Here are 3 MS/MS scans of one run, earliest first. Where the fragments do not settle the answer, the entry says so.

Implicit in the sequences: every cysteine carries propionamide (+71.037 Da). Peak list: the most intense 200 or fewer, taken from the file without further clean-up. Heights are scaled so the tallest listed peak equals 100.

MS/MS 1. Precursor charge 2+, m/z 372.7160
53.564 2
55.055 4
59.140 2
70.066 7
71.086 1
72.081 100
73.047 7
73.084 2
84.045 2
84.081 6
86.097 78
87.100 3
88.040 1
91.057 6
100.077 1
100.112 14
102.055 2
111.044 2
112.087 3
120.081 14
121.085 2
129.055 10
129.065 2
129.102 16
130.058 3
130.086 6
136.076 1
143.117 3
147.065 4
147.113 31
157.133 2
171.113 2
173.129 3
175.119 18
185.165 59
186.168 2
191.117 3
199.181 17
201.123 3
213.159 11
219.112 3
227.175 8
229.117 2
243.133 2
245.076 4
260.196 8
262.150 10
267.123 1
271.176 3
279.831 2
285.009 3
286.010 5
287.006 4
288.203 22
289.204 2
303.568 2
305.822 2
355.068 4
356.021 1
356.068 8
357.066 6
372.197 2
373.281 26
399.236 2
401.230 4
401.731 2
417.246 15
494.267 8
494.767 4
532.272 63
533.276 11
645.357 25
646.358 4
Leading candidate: no confident match

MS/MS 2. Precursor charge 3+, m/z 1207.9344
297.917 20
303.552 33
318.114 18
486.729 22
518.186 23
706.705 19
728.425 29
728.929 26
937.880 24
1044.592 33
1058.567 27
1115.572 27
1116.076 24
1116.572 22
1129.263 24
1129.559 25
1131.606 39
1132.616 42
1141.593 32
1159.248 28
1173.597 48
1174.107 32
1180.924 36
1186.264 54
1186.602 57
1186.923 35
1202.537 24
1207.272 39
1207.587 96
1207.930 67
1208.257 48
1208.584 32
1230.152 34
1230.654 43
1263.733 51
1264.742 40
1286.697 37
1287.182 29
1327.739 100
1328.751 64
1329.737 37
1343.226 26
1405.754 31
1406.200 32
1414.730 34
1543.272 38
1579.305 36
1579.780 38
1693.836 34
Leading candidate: unknown

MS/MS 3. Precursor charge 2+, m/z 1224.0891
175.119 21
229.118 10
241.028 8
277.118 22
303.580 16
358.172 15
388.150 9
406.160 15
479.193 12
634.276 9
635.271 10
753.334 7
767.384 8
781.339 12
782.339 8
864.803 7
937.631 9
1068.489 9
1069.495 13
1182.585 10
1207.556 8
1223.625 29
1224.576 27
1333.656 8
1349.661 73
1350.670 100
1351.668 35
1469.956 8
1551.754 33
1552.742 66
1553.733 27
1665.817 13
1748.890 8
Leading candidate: unknown

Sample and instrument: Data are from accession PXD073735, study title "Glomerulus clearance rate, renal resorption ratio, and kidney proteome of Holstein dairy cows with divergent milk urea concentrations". The sample was sourced from Bos taurus. Experimental condition: strain: German Holstein; material: kidney cortex and medulla; medium: total mixed ration, 15% crude protein. Peptides were generated by digestion with trypsin. The data come from Q Exactive HF.